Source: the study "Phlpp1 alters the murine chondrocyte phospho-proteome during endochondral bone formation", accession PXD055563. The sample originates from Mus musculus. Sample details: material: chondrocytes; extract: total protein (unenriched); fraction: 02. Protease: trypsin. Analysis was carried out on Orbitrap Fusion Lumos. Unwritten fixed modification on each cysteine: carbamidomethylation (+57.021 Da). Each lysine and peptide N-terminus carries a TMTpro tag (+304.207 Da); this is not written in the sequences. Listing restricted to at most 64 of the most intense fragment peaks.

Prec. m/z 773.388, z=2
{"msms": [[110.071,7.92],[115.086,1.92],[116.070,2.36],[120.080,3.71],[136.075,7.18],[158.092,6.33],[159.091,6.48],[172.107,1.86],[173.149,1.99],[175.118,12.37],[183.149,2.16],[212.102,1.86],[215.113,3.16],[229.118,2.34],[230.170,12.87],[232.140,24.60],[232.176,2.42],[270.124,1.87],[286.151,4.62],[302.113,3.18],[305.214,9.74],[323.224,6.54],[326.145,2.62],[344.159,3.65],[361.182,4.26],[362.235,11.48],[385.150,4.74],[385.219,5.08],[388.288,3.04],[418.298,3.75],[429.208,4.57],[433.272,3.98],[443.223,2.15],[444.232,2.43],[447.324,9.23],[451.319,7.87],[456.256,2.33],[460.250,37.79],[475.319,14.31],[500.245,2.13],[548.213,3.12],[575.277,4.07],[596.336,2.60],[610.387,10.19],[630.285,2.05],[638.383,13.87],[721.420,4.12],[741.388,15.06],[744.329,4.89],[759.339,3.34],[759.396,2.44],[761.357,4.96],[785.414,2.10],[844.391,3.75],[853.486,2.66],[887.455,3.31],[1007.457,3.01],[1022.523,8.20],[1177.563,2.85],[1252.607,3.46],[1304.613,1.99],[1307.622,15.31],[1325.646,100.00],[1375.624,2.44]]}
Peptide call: GIYM(ox)WDVEGR
Probability: 0.99
Mods: oxidation on M4; Intensity explained: 49%; Bonds covered: 9 of 9; Taxon: Mus musculus; Observed mass: 1544.761 Da; Residues whose order the peaks leave open: none
Marked peaks: 460.25 (y4), 232.14 (y2), 741.39 (p-CH4SO(2+)), 475.32 (b2), 638.38 (b3), 175.12 (y1), 362.24 (b1), 610.39 (a3), 305.21 (intact tag), 447.32 (a2), 1022.52 (b6-CH4SO), 136.08 (immonium Y), 159.09 (immonium W), 158.09 (y1-NH3), 761.36 (y6), 744.33 (y6-NH3), 361.18 (y3), 721.42 (b4-CH4SO), 575.28 (y5), 844.39 (y7-CH4SO), 344.16 (y3-NH3), 215.11 (y2-NH3), 548.21 (internal M(ox)WDV), 1007.46 (y8-CH4SO), 443.22 (y4-NH3), 785.41 (b4)